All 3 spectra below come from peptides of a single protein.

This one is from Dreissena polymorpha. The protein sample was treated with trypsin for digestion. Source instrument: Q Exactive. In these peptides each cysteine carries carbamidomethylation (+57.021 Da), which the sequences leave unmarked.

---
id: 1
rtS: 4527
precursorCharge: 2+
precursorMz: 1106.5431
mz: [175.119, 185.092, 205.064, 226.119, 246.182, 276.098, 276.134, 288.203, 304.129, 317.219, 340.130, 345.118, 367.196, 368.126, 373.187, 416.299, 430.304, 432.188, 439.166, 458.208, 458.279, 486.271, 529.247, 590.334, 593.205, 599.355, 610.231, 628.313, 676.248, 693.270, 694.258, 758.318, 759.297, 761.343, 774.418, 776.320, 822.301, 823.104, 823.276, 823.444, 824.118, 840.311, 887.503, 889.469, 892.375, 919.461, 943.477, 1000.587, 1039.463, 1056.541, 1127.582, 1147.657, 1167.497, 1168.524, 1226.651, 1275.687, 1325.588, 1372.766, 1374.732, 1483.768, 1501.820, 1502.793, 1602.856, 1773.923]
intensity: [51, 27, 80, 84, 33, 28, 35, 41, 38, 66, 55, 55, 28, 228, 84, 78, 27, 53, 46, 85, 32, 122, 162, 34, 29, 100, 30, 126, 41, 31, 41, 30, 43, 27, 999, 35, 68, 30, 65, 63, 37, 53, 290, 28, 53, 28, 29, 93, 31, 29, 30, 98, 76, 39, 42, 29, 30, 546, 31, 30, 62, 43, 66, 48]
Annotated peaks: 246.182 [y2+ +VK]; 317.219 [y3+ +A]; 430.304 [y4+ +I]; 590.334 [y5+ +C]; 774.418 [y7+ +PS]; 887.503 [y8+ +I]; 1000.587 [y9+ +I]; 1147.657 [y10+ +F]; 1372.766 [y12+ +PQ]; 1501.820 [y13+ +E]; 1602.856 [y14+ +T]; 1773.923 [y16+ +GN]; 205.064 [b2+ +M[Oxidation]G]; 368.126 [b3+ +Y]; 439.166 [b4+ +A]; 610.231 [b6+ +GN]; 1325.588 [b12+]; 304.129 [b3-CH4SO+]; 432.188 [b5-CH4SO+]; 593.205 [b6-NH3+]; 693.270 [b7-H2O+]; 694.258 [b7-NH3+]; 776.320 [b8-CH4SO+]; 822.301 [b8-H2O+]; 340.130 [a3+]; 185.092 [int(PS)]; 226.119 [int(PQ)]; 276.134 [int(QF)]; 373.187 [int(PQF)]; 458.208 [int(IPSC)]; 486.271 [int(PQFI)]; 529.247 [int(PSCIA)]; 599.355 [int(PQFII)]; 628.313 [int(PSCIAV)]
Rank 1: M[Oxidation]GYAGNTEPQFIIPSCIAVK (prob. 99%)

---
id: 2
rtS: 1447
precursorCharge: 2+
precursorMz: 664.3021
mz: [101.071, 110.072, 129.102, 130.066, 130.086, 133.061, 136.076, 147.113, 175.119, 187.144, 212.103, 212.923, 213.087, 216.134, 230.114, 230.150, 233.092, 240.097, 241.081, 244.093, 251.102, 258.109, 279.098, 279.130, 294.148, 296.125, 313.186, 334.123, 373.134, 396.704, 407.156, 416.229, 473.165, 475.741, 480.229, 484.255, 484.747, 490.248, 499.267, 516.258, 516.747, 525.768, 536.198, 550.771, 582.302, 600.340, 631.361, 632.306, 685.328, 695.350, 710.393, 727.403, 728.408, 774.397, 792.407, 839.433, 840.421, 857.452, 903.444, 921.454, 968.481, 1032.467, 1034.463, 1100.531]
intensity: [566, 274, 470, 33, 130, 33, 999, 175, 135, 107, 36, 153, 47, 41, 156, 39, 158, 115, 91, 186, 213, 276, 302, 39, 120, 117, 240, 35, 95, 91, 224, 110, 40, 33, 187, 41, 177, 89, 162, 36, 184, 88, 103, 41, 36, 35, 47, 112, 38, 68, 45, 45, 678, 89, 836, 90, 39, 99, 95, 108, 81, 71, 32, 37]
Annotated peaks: 147.113 [y1+ +K]; 294.148 [y2+ +M[Oxidation]]; 480.229 [y3+ +W]; 695.350 [y5+ +SK]; 792.407 [y6+ +P]; 396.704 [y6++]; 921.454 [y7+ +E]; 279.098 [b2+ +YD]; 407.156 [b3+ +Q]; 536.198 [b4+ +E]; 1034.463 [b8+]; 129.102 [y1-H2O+]; 130.086 [y1-NH3+]; 230.150 [y2-CH4SO+]; 416.229 [y3-CH4SO+]; 631.361 [y5-CH4SO+]; 728.408 [y6-CH4SO+]; 774.397 [y6-H2O+]; 857.452 [y7-CH4SO+]; 903.444 [y7-H2O+]; 1032.467 [y8-NH3+]; 516.258 [y8-H2O++]; 516.747 [y8-NH3++]; 1100.531 [y9-CH4SO+]; 251.102 [a2+]; 632.306 [precursor-CH4SO++]; 216.134 [int(SK)]; 230.114 [int(QE-CO)]; 240.097 [int(QE-H2O)]; 244.093 [int(DQ)]; 258.109 [int(QE)]; 313.186 [int(PSK)]; 334.123 [int(WM[Oxidation])]; 373.134 [int(DQE)]; 499.267 [int(PSKW)]; 101.071 [imm. Q]; 136.076 [imm. Y]
Rank 1: YDQEPSKWM[Oxidation]K (prob. 99%)

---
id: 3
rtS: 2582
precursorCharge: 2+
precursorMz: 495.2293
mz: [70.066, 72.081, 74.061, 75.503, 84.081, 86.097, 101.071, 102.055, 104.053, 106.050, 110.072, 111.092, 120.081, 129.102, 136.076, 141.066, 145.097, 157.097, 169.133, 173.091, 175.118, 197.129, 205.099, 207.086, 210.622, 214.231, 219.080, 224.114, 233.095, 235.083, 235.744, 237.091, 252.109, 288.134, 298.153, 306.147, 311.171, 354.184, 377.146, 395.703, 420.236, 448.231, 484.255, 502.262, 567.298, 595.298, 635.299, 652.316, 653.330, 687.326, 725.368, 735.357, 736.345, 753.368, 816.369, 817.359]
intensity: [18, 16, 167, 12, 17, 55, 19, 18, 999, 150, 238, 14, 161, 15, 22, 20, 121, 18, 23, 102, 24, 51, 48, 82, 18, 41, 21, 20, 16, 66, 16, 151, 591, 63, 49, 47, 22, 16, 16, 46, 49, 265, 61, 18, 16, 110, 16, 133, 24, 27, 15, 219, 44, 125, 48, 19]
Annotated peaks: 106.050 [y1+ +S]; 237.091 [y2+ +M]; 252.109 [b2+ +HN]; 448.231 [b4+ +PV]; 595.298 [b5+ +F]; 298.153 [b5++]; 652.316 [b6+ +G]; 753.368 [b7+ +T]; 219.080 [y2-H2O+]; 377.146 [y4-H2O+]; 235.083 [b2-NH3+]; 635.299 [b6-NH3+]; 735.357 [b7-H2O+]; 736.345 [b7-NH3+]; 224.114 [a2+]; 420.236 [a4+]; 725.368 [a7+]; 169.133 [int(PV-CO)]; 197.129 [int(PV)]; 205.099 [int(TM-CO)]; 233.095 [int(TM)]; 288.134 [int(FGT-H2O)]; 306.147 [int(FGT)]; 311.171 [int(NPV)]; 502.262 [int(PVFGT)]; 70.066 [imm. P]; 72.081 [imm. V]; 74.061 [imm. T]; 104.053 [imm. M]; 110.072 [imm. H]; 120.081 [imm. F]
Rank 1: HNPVFGTMS (prob. 99%)

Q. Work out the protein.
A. Actin-related protein 3 (DPMN_061012, A0A9D4C722).

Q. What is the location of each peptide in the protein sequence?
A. MGYAGNTEPQFIIPSCIAVK (19-38), YDQEPSKWMK (245-254), HNPVFGTMS (410-418).

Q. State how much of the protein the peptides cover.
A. 9%, that is 39 of 418 residues.